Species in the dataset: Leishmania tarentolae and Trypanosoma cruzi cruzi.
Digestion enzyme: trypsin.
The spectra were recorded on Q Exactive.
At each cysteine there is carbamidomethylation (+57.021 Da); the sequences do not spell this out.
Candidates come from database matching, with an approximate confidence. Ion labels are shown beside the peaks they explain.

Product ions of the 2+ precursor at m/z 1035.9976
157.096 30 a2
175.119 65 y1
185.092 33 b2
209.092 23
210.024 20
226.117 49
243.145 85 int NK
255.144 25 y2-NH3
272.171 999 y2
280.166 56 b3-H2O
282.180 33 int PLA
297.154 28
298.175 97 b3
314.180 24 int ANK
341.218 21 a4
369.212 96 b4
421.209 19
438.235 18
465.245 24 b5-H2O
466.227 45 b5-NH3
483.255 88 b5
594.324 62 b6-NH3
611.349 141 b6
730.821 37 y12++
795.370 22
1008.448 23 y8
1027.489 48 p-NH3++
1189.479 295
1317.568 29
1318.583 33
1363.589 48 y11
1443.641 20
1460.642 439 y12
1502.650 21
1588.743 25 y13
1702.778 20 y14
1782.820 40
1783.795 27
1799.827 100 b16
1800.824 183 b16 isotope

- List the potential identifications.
  SPLANKPPEEYGNTWDPR
Confidence: near certain, 99%